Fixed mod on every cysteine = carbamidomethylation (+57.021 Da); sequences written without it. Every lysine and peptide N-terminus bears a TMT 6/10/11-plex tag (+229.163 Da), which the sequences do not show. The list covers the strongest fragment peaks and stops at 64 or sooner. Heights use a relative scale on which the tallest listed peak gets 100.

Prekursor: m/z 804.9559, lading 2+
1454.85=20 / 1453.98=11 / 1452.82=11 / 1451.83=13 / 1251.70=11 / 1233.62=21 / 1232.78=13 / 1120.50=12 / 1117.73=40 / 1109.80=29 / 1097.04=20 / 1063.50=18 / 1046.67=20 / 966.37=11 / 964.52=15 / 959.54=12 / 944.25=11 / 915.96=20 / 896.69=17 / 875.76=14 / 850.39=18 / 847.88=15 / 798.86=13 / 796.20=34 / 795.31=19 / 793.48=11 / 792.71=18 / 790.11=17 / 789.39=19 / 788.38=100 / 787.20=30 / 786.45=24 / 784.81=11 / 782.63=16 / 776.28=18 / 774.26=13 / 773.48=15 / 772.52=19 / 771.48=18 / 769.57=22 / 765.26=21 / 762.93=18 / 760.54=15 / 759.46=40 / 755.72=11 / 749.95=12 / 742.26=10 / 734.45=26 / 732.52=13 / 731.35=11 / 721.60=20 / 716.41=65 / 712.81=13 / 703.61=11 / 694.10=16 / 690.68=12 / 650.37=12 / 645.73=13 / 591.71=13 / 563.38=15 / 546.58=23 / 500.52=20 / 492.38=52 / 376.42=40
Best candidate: FDASAENVGIK
Probability correct: 0.99
PTMs: only the fixed ones
Elemental formula: C66[13C]8H119N15[15N]2O22
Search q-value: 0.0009
From protein: Proliferation marker protein Ki-67 (Mki67, E9PVX6)
Position in protein: 3041-3051
Species: Mus musculus
Precursor neutral mass: 1607.897 Da
Peak identities: 376.42 (y(1)) | 492.38 (b(2)) | 546.58 (y(3)) | 563.38 (b(3)) | 645.73 (y(4)) | 650.37 (b(4)) | 721.60 (b(5)) | 759.46 (y(5)) | 760.54 (y(5) iso1) | 796.20 (prec-H2O²⁺) | 850.39 (b(6)) | 959.54 (y(7)) | 964.52 (b(7)) | 1046.67 (y(8)) | 1063.50 (b(8)) | 1117.73 (y(9)) | 1120.50 (b(9)) | 1232.78 (y(10)) | 1233.62 (b(10))

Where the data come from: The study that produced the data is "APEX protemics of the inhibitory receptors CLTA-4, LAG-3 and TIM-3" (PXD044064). The sample material stems from Mus musculus. The sample: strain: CL4 TCR transgenic BALB/c; material: CD8+ cytotoxic T cells; medium: IL-2 medium; extract: streptavidin pull-down of APEX2 biotinylated proteins. Cleaved with trypsin. Spectra were acquired by CID fragmentation; the instrument was Orbitrap Fusion. Fragment m/z values are accurate only to about 0.5.